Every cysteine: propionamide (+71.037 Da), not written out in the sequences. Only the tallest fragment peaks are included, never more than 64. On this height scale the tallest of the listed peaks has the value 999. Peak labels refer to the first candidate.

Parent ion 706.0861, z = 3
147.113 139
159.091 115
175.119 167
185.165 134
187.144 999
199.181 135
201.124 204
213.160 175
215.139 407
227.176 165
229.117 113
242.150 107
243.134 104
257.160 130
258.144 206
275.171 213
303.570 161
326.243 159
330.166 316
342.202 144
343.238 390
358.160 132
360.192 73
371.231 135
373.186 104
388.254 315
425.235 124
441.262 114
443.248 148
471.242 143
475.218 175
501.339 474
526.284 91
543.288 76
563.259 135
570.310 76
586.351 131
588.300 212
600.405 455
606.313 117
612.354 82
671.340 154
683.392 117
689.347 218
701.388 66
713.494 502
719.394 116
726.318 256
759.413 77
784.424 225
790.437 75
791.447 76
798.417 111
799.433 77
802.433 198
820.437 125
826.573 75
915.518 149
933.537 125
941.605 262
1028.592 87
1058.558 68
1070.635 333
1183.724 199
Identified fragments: 147.113 -> y1 | 185.165 -> int LV-CO | 187.144 -> a2 | 199.181 -> int LL-CO | 201.124 -> int ID-CO | 213.160 -> int LV | 215.139 -> b2 | 227.176 -> int LL | 229.117 -> int ID | 242.150 -> int LQ | 243.134 -> int LE | 257.160 -> y2-H2O | 258.144 -> y2-NH3 | 275.171 -> y2 | 326.243 -> int ILV | 330.166 -> b3 | 342.202 -> int IDL | 358.160 -> int LED | 371.231 -> y3-NH3 | 388.254 -> y3 | 425.235 -> b4-H2O | 443.248 -> b4 | 471.242 -> int LLED | 501.339 -> y4 | 588.300 -> b5-H2O | 600.405 -> y5 | 606.313 -> b5 | 689.347 -> b6-H2O | 713.494 -> y6 | 802.433 -> b7-H2O | 820.437 -> b7 | 826.573 -> y7 | 915.518 -> b8-H2O | 933.537 -> b8 | 941.605 -> y8 | 1028.592 -> b9-H2O | 1070.635 -> y9 | 1183.724 -> y10
Assignment: TIDLYTLLLEDILVLLQK, probability 99%
Elemental formula: C100H170N20O29; Monoisotopic mass: 2115.2443 Da; Share of listed intensity explained: 72%; Backbone bonds with an ion: 15 of 17; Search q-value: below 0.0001; Order not shown by the fragments: T1-I2, T6-L7

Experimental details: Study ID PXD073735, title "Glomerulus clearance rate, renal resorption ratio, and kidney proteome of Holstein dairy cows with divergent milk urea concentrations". Sample: Bos taurus. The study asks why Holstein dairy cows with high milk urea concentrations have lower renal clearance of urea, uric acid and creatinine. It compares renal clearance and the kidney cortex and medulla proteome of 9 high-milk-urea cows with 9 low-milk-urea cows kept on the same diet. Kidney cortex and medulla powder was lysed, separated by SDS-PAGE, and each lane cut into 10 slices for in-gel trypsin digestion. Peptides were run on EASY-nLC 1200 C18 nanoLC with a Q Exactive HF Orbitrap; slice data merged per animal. The digest was prepared with trypsin. Instrument: Q Exactive HF.